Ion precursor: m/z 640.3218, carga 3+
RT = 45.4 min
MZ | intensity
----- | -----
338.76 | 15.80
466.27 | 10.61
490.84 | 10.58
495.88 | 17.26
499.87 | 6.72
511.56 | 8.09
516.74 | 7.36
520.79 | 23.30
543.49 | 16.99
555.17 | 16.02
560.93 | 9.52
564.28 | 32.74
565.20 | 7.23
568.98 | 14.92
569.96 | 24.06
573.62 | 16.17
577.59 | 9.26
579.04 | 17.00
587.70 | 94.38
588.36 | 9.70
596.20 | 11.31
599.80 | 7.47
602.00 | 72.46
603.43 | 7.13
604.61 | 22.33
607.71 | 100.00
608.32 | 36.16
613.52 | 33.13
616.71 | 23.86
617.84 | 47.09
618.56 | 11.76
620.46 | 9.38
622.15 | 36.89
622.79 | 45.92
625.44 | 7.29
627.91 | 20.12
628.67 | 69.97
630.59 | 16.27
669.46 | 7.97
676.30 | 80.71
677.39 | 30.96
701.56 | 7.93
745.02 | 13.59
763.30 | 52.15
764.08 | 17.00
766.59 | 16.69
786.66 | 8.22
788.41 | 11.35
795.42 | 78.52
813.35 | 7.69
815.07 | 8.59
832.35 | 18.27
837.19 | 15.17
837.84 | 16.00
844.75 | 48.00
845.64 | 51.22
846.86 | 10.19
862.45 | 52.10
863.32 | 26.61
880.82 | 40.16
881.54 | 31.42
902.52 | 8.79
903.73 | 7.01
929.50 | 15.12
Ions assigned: 466.27 -> y4 | 676.30 -> y6 | 338.76 -> y6^2+ | 763.30 -> y7 | 862.45 -> y8 | 495.88 -> y9^2+ | 617.84 -> y11^2+ | 701.56 -> y12^2+ | 745.02 -> y13^2+ | 837.84 -> y15^2+ | 880.82 -> y16^2+ | 587.70 -> y16^3+ | 929.50 -> b9 | 622.79 -> b12^2+ | 844.75 -> b16^2+ | 788.41 -> y15-H3PO4^2+ | 795.42 -> b16-H3PO4^2+ | 579.04 -> b11^2+ or y5 | 607.71 -> parent-H3PO4^3+ | 677.39 -> y6 M+1 | 863.32 -> y8 M+1
Proposed peptide: ASSGKSS(ph)PFKVSPLSFGR
How sure: leaning, 65%
Other candidates: ASSGKS(ph)SPFKVSPLSFGR, doubtful, 30%
Protein match: Caveolae-associated protein 2 (Cavin2, Q63918); Position in protein: 282-299; Precursor neutral mass: 1917.944 Da

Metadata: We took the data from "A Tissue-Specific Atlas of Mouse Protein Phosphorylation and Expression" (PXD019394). Biological source: Mus musculus. Experimental condition: run type: fraction series; material: testis; extract: phosphopeptides, SCX-IMAC enrichment; fraction: 12. Enzymatic digestion was performed using trypsin. Run on LTQ Orbitrap, fragmented with CID. Fragment m/z values are accurate only to about 0.5.